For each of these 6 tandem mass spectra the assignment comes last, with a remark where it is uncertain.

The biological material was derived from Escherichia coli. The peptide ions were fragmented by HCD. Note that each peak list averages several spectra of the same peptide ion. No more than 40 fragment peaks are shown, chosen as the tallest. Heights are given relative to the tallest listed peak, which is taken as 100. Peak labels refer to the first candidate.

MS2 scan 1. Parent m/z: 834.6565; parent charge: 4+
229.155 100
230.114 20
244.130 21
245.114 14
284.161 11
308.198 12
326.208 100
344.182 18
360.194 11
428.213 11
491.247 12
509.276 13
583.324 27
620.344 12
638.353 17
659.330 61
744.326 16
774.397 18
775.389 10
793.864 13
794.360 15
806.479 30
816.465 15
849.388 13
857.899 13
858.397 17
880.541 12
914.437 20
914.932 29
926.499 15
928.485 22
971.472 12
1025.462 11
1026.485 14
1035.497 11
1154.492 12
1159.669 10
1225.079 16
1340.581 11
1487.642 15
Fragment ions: 659.330 = y6+ | 1025.462 = y9+ +NHD | 1154.492 = y10+ +E | 1340.581 = y11+ +W | 1487.642 = y12+ +F | 744.326 = y12++ | 793.864 = y13++ +V | 858.397 = y14++ +Q(+0.98) | 914.932 = y15++ +L | 971.472 = y16++ +L | 1035.497 = y17++ +Q | 1225.079 = y20++ +SYE | 491.247 = b4+ | 774.397 = b7+ +PSV | 849.388 = y14-H2O++ | 1026.485 = y17-H2O++ | 284.161 = PSV internal | 775.389 = b7+ isotope | 794.360 = y13++ isotope
Candidates: {"IVYDPSVISYEQLLQ(+0.98)VFWENHDPAQGMR": "fair", "IVYDPSVISYEQ(+0.98)LLQVFWENHDPAQGMR": "speculative"}
The fragments leave the site open.

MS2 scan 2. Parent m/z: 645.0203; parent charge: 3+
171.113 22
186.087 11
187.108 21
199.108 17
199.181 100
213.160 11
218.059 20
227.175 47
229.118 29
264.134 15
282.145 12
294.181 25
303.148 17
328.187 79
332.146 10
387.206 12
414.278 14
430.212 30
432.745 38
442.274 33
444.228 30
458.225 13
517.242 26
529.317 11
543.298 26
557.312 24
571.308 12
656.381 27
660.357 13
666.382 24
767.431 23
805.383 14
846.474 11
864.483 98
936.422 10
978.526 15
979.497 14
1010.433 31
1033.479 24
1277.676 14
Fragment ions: 294.181 = y2+ +FK | 666.382 = y6+ | 767.431 = y7+ +T | 864.483 = y8+ +P | 432.745 = y8++ | 978.526 = y9+ +N | 1277.676 = y12+ +PTT | 227.175 = b2+ +II | 387.206 = b3+ +C(+57.02) | 444.228 = b4+ +G | 557.312 = b5+ +I | 656.381 = b6+ +V | 846.474 = y8-H2O+ | 199.181 = a2+ | 529.317 = a5+ | 171.113 = GI internal | 199.108 = PT internal | 213.160 = IV internal | 218.059 = C(+57.02)G internal | 430.212 = C(+57.02)GIV internal | 458.225 = PTSTA internal | 571.308 = PTSTAI internal
Candidates: {"IIC(+57.02)GIVPTTNPTSTAIFK": "firm"}

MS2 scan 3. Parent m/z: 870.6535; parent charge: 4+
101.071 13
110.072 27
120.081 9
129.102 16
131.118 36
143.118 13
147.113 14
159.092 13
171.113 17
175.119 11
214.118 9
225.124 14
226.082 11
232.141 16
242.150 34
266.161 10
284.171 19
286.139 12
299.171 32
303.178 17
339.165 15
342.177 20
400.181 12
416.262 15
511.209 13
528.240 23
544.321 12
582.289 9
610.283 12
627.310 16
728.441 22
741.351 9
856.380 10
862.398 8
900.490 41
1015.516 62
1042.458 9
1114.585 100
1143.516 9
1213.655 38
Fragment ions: 147.113 = y1+ +K | 284.171 = y2+ +H | 741.351 = y6+ | 856.380 = y7+ +D | 1042.458 = y8+ +W | 1143.516 = y9+ +T | 129.102 = y1-H2O+ | 266.161 = y2-H2O+ | 101.071 = imm. Q | 110.072 = imm. H | 120.081 = imm. F | 159.092 = imm. W
Candidates: {"INDELYLDGNARQNLATFC(+57.02)QTWDDENVHK": "tentative"}

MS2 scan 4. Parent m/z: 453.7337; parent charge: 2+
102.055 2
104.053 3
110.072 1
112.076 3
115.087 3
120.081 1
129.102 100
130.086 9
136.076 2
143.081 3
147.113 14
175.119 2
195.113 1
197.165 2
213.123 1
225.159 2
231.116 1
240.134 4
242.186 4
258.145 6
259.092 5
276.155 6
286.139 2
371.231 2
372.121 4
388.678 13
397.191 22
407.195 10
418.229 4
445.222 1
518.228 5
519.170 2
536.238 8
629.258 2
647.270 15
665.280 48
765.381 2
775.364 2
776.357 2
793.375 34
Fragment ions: 147.113 = y1+ +K | 276.155 = y2+ +E | 407.195 = y3+ +M | 536.238 = y4+ +E | 665.280 = y5+ +E | 793.375 = y6+ +K | 397.191 = y6++ | 242.186 = b2+ +IK | 371.231 = b3+ +E | 129.102 = y1-H2O+ | 130.086 = y1-NH3+ | 258.145 = y2-H2O+ | 518.228 = y4-H2O+ | 647.270 = y5-H2O+ | 775.364 = y6-H2O+ | 388.678 = y6-NH3++ | 225.159 = b2-NH3+ | 445.222 = p-NH3++ | 259.092 = EE internal | 519.170 = EEME internal | 102.055 = imm. E | 104.053 = imm. M | 776.357 = y6-H2O+ isotope
Candidates: {"IKEEMEK": "firm"}

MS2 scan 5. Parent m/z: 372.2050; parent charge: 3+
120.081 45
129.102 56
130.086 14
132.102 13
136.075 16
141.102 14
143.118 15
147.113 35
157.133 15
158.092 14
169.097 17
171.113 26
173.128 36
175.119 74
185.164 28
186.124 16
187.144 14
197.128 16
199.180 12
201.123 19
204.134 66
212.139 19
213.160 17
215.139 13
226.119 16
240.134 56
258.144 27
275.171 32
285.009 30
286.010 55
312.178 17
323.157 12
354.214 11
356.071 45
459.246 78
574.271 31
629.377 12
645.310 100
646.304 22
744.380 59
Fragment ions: 175.119 = y1+ +R | 312.178 = y2+ +H | 459.246 = y3+ +F | 574.271 = y4+ +D | 645.310 = y5+ +A | 323.157 = y5++ | 744.380 = y6+ +V | 171.113 = b2+ +IG | 258.144 = b3+ +S | 158.092 = y1-NH3+ | 240.134 = b3-H2O+ | 143.118 = a2+ | 173.128 = SL-CO internal | 185.164 = LV-CO internal | 201.123 = SL internal | 213.160 = LV internal | 120.081 = imm. F | 646.304 = y5+ isotope
Candidates: {"IGSLVADFHR": "firm"}

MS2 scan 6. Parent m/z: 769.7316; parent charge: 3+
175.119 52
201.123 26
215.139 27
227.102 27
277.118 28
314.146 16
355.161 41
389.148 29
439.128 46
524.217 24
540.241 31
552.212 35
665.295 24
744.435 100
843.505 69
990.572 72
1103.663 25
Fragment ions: 175.119 = y1+ +R | 744.435 = y7+ | 843.505 = y8+ +V | 990.572 = y9+ +F | 1103.663 = y10+ +L | 389.148 = b3+ +IC(+57.02)D | 552.212 = b4+ +Y | 665.295 = b5+ +L | 524.217 = a4+ | 201.123 = SL internal | 227.102 = PE internal | 314.146 = QGQ internal | 355.161 = PEQ internal | 439.128 = C(+57.02)DY internal | 540.241 = PEQGQ internal
Candidates: {"IC(+57.02)DYLPEQGQLFVGNSLVVR": "good"}